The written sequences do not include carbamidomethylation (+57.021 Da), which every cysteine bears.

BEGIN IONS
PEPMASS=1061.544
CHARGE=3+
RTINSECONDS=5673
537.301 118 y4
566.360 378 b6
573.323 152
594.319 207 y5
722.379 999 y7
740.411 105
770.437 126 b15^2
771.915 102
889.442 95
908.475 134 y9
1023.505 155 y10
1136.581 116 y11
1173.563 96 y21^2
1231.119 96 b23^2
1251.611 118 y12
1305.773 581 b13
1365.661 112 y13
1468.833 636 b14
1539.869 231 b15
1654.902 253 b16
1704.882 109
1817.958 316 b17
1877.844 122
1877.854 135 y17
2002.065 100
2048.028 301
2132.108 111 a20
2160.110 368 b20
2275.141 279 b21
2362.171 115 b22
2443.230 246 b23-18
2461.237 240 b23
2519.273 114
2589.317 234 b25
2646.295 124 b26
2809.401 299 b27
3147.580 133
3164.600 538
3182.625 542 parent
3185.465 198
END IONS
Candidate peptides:
  KLPAGVPSSLEILYADYNDIDSVGAGYLNK (firm)
Elemental formula: C144H224N34O47
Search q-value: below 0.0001
Protein: Lumican (lum, A0A8C9YRR8)
Residues: 202-231
Neutral mass: 3181.610 Da
Stretches of unproven order: K1-V6, P7-S9, L10-L13, G24-A25, L28-K30

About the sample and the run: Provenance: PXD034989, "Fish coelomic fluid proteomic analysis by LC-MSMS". Proteolytic enzyme: trypsin. The mass spectrometer was timsTOF Pro.